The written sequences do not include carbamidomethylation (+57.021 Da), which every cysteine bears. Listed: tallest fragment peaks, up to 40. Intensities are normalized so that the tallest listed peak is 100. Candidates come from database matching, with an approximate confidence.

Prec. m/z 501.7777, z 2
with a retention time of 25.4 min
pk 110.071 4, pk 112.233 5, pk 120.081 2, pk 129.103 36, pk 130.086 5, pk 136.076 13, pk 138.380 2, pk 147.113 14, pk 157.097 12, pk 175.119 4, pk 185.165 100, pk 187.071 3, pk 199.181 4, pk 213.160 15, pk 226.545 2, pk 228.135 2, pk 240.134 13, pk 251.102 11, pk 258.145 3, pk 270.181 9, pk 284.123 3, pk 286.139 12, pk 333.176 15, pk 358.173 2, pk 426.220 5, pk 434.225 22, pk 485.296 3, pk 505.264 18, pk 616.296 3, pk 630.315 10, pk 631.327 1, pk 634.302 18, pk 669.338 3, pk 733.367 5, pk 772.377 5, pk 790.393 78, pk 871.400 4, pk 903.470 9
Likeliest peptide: VIGVEATGEK
Confidence: 99%
Modified residues: none
Calculated monoisotopic mass: 1001.5393 Da
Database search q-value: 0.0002
Source protein: Electron transfer flavoprotein-quinoneoxidoreductase ydiS (TPE_1241, S6A3N8)
Residues: 142-151
Observed mass: 1001.541 Da
Peaks accounted for:
pk 110.071 4 ?, pk 112.233 5 ?, pk 120.081 2 ?, pk 129.103 36 y1-H2O, pk 130.086 5 y1-NH3, pk 136.076 13 ?, pk 138.380 2 ?, pk 147.113 14 y1, pk 157.097 12 internal GV, pk 175.119 4 ?, pk 185.165 100 a2, pk 187.071 3 internal GE, pk 199.181 4 ?, pk 213.160 15 b2, pk 226.545 2 ?, pk 228.135 2 ?, pk 240.134 13 ?, pk 251.102 11 ?, pk 258.145 3 y2-H2O, pk 270.181 9 b3, pk 284.123 3 ?, pk 286.139 12 internal GVE, pk 333.176 15 y3, pk 358.173 2 ?, pk 426.220 5 ?, pk 434.225 22 y4, pk 485.296 3 ?, pk 505.264 18 y5, pk 616.296 3 y6-H2O, pk 630.315 10 ?, pk 631.327 1 ?, pk 634.302 18 y6, pk 669.338 3 ?, pk 733.367 5 y7, pk 772.377 5 y8-H2O, pk 790.393 78 y8, pk 871.400 4 ?, pk 903.470 9 y9

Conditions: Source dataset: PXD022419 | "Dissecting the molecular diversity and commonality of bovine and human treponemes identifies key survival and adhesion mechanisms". Sample details: organism: Treponema pedis; material: cell pellet. Proteins were cut into peptides with trypsin. The instrument in this experiment was Q Exactive.